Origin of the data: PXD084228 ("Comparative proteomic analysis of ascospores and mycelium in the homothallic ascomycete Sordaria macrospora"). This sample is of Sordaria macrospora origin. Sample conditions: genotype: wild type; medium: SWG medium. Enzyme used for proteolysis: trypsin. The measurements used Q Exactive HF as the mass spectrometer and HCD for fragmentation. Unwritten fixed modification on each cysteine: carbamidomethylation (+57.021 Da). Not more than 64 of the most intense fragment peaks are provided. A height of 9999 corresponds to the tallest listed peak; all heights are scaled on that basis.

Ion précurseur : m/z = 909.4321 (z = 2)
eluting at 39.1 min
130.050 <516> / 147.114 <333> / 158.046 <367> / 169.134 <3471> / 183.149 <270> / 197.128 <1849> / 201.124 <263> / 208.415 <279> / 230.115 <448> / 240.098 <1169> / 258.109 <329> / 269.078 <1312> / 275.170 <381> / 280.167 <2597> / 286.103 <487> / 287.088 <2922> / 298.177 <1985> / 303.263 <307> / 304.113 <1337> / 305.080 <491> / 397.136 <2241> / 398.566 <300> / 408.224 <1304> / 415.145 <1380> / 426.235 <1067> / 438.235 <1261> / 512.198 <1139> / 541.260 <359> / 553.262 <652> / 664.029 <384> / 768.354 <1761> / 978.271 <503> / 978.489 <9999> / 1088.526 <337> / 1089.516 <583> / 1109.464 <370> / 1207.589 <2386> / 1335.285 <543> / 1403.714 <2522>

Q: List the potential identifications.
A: (fo)-EEQPVTQPISQDYGAK (85%); else none of these (15%)

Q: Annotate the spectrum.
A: {"a1": 130.050, "y1": 147.114, "b1": 158.046, "internal PV-28": 169.134, "internal PV": 197.128, "y2-17": 201.124, "internal TQ": 230.115, "internal EQ-18": 240.098, "internal EQ": 258.109, "b2-18": 269.078, "y3": 275.170, "internal PVT-18": 280.167, "b2": 287.088, "internal PVT": 298.177, "b3-18": 397.136, "b3": 415.145, "internal QPVT": 426.235, "y4": 438.235, "b4": 512.198, "internal PISQD": 541.260, "y5": 553.262, "y7": 768.354, "y9": 978.489, "y10-18": 1088.526, "y10-17": 1089.516, "y11": 1207.589, "y13": 1403.714}